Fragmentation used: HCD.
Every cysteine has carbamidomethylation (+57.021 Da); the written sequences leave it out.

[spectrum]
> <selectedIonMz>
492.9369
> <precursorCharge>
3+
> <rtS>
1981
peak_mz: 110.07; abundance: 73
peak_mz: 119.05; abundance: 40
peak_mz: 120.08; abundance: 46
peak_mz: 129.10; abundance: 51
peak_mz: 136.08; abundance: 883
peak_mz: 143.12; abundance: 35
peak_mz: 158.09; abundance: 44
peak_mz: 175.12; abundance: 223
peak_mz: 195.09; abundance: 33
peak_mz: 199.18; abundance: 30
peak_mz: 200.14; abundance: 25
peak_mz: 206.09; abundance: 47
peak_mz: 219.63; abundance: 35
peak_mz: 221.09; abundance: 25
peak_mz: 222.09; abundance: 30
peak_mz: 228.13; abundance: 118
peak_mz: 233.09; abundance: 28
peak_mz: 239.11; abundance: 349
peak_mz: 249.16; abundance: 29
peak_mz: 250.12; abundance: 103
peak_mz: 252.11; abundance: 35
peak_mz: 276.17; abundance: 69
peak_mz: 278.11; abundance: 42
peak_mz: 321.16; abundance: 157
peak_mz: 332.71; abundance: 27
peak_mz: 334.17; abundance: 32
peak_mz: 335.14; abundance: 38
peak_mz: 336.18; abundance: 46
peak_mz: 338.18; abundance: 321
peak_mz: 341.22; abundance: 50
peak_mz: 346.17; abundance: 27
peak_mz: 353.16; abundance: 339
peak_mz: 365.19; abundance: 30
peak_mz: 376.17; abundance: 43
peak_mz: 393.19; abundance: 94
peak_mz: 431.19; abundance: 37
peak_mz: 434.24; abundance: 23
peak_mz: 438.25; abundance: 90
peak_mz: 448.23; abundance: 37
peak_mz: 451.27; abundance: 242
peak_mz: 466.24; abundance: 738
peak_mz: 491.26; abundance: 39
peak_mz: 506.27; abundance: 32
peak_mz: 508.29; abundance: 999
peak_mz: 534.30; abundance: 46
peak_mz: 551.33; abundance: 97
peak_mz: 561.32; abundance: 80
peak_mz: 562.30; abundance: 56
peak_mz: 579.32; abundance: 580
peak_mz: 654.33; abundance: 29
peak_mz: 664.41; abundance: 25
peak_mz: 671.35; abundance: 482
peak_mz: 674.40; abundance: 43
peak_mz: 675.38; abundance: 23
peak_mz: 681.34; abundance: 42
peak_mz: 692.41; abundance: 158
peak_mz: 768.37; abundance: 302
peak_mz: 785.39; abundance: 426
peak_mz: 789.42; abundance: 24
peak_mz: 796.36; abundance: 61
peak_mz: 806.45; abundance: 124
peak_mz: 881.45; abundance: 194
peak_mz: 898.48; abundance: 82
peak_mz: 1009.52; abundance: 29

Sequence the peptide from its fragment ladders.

Converting the precursor at m/z 492.9369 (3+) to neutral mass gives 1475.789 Da.

Take water plus a proton (19.018) as the start and read the y series from the C-terminus:
y1 175.12: +156.10 = R
y2 338.18: +163.06 = Y
y3 451.27: +113.09 = L/I
y4 508.29: +57.02 = G
y5 671.35: +163.06 = Y
y6 785.39: +114.04 = N
y7 898.48: +113.09 = L/I
From the final y ion to the full peptide (MH+): 578.32 = a stretch of undetermined residues

Start at 1.007 (a proton) and follow the b series from the N-terminus:
b2 239.11: +238.10 = a gap, perhaps H + T
b3 353.16: +114.05 = N
b4 466.24: +113.08 = L/I
b5 579.32: +113.08 = L/I
b6 692.41: +113.09 = L/I
b7 806.45: +114.04 = N

These steps get as far as (238.10 Da)NLLLNYGLYR, leaving the gaps open. Read L as L or I.

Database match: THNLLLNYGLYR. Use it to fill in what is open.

Gap 238.10 -> TH (238.107)
Whole peptide: calculated 1475.788 Da, measured 1475.789.

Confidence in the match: high
Labelled peaks: 110.07 is immonium H, 136.08 is immonium Y, 158.09 is y1-NH3, 175.12 is y1, 200.14 is internal NL-CO, 228.13 is internal NL, 239.11 is b2, 250.12 is internal NY-CO, 252.11 is internal HN, 278.11 is internal NY, 321.16 is y2-NH3, 334.17 is internal YGL, 336.18 is y5^2, 338.18 is y2, 341.22 is internal NLL, 353.16 is b3, 365.19 is internal HNL, 434.24 is y3-NH3, 438.25 is a4, 448.23 is b4-H2O, 451.27 is y3, 466.24 is b4, 491.26 is y4-NH3, 508.29 is y4, 551.33 is a5, 561.32 is b5-H2O, 562.30 is b5-NH3, 579.32 is b5, 654.33 is y5-NH3, 664.41 is a6, 671.35 is y5, 674.40 is b6-H2O, 675.38 is b6-NH3, 692.41 is b6, 768.37 is y6-NH3, 785.39 is y6, 789.42 is b7-NH3, 806.45 is b7, 881.45 is y7-NH3, 898.48 is y7